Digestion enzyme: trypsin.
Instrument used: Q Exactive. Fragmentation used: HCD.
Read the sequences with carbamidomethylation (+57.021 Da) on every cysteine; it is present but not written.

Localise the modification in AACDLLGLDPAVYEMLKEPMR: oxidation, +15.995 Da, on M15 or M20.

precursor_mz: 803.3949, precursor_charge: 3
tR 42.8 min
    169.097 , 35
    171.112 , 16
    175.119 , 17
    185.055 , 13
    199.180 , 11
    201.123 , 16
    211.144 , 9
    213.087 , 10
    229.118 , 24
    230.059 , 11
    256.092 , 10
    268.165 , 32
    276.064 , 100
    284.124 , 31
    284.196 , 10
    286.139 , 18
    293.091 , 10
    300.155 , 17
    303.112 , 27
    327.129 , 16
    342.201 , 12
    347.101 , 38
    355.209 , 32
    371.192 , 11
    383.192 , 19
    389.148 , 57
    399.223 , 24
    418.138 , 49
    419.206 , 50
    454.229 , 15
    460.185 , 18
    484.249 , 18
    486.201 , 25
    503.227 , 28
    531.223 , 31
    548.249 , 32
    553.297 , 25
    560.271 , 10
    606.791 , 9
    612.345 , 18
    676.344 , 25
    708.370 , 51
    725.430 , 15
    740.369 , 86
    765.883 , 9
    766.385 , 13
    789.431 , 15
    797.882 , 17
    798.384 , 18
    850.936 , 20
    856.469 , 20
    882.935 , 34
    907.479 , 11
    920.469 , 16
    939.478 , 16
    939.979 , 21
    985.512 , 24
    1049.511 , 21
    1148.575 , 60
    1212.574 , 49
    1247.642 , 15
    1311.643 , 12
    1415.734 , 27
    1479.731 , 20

ion(s): y3 at 419.206, y4 at 548.249 and y5 at 676.344 | fits: M20 | does not fit: M15. It sits on M20: AACDLLGLDPAVYEMLKEPM[+15.9949]R.

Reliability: almost certain
Ions assigned: 175.119 [y1] | 268.165 [PAV internal] | 284.124 [DPA internal] | 284.196 [LLG internal] | 286.139 [GLD internal] | 303.112 [b3] | 342.201 [DLL internal] | 347.101 [ACD internal] | 355.209 [y3-CH4SO] | 383.192 [GLDP internal] | 389.148 [CDL internal] | 399.223 [DLLG internal] | 418.138 [b4] | 419.206 [y3] | 460.185 [ACDL internal] | 484.249 [y4-CH4SO] | 503.227 [a5] | 531.223 [b5] | 548.249 [y4] | 560.271 [PAVYE internal] | 606.791 [y9^2] | 612.345 [y5-CH4SO] | 676.344 [y5] | 708.370 [y12-CH4SO^2] | 725.430 [y6-CH4SO] | 740.369 [y12^2] | 765.883 [y13-CH4SO^2] | 766.385 [y13-CH4SO^2 isotope] | 789.431 [y6] | 797.882 [y13^2] | 798.384 [y13^2 isotope] | 850.936 [y15-CH4SO^2] | 856.469 [y7-CH4SO] | 882.935 [y15^2] | 907.479 [y16-CH4SO^2] | 920.469 [y7] | 939.478 [y16^2] | 939.979 [y16^2 isotope] | 985.512 [y8-CH4SO] | 1049.511 [y8] | 1148.575 [y9-CH4SO] | 1212.574 [y9] | 1247.642 [y10-CH4SO] | 1311.643 [y10] | 1415.734 [y12-CH4SO] | 1479.731 [y12]